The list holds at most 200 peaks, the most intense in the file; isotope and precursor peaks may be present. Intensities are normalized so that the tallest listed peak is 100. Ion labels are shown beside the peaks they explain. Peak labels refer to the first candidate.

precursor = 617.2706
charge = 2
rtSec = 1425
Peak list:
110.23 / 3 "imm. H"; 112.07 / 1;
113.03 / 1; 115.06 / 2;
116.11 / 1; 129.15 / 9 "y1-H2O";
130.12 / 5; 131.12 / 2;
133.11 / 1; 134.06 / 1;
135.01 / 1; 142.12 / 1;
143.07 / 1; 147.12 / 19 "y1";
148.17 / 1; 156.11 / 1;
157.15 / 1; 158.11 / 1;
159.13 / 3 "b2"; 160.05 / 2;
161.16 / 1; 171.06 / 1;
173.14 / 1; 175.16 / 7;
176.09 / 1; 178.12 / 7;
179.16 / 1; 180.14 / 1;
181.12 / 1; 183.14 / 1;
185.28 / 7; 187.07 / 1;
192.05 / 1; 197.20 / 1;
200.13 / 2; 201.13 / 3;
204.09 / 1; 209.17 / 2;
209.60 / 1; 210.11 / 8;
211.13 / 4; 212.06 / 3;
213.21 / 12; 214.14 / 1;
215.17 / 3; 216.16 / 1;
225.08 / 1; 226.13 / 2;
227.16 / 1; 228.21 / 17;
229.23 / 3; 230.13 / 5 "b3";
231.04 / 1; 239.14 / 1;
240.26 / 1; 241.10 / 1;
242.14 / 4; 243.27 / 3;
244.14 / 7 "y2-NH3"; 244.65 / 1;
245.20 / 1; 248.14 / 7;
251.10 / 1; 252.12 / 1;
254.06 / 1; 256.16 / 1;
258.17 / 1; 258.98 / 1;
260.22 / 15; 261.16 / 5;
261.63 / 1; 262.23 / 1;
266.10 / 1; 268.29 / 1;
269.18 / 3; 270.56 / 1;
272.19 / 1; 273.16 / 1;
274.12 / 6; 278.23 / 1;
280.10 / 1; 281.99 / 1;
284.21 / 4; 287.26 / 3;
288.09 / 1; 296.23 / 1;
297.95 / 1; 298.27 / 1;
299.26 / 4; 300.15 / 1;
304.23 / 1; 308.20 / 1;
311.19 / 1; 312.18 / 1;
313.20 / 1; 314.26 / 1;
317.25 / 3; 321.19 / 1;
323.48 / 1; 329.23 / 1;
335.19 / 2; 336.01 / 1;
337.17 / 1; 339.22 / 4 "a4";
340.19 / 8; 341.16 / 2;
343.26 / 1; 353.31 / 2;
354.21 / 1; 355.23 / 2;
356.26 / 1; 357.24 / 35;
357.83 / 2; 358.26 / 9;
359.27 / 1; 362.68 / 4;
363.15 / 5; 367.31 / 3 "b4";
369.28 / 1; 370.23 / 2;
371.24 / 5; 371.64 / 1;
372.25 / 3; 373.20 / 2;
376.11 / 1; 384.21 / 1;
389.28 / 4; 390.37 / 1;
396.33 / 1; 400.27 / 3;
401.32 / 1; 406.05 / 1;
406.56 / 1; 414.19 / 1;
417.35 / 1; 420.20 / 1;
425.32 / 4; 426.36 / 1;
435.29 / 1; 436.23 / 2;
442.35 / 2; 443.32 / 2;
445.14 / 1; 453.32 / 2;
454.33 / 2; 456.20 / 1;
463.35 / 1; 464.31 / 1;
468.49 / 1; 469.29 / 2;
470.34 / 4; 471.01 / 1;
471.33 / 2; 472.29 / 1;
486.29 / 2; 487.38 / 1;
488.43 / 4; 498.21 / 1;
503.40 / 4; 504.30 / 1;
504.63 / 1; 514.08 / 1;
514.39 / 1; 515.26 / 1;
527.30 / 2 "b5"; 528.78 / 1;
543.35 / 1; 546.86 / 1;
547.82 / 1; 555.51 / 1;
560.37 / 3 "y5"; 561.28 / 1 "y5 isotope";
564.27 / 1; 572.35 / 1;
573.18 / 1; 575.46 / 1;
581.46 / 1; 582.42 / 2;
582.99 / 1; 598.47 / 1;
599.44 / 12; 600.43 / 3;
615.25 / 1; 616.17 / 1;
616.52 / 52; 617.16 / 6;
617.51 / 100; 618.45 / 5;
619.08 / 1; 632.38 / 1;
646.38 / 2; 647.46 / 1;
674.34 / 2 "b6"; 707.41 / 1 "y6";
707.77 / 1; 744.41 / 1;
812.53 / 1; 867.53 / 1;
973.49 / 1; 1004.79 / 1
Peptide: SAAHC(cam)FPSDNK - 98%
Modified residues: carbamidomethylation on C5; Matched intensity: 10%; Bond coverage: 6 of 10; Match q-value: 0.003; Observed mass: 1232.527 Da; Peptide ends: one end was not made by the enzyme; Order not fixed by the main ion series: S1-A2, P7-N10

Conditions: The protease here was trypsin. Fragmentation used: HCD. MS2 resolution: low (0.5 m/z tolerance).